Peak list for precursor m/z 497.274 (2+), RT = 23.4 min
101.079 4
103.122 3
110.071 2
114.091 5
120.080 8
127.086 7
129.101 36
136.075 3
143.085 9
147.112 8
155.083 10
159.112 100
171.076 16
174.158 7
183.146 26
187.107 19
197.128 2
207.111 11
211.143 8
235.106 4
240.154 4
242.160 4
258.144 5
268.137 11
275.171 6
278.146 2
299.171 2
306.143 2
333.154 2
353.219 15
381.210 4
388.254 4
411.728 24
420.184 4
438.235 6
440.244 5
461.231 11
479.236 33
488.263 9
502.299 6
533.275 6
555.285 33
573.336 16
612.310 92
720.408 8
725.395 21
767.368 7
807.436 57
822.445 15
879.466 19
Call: SVSFANLQK (confidence 99%)
Modified residues: none; Explained intensity: 40%; Bond coverage: 7 of 8; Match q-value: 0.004; Source protein: Cell wall mannoprotein PST1 (PST1, Q12355); Protein's organism: Saccharomyces cerevisiae
Labelled peaks: 147.112 = y1, 275.171 = y2, 388.254 = y3, 502.299 = y4, 573.336 = y5, 720.408 = y6, 807.436 = y7, 187.107 = b2, 129.101 = y1-H2O, 258.144 = y2-NH3, 159.112 = a2, 488.263 = precursor-H2O 2+, 299.171 = ANL internal, 306.143 = SFA internal, 333.154 = FAN internal, 420.184 = SFAN internal, 120.080 = imm(F)

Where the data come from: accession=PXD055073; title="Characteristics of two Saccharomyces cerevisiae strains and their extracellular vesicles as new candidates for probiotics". Sample from Saccharomyces cerevisiae. Conditions of this sample: material: extracellular vesicles. Protease: trypsin. Mass spectrometer: Q Exactive.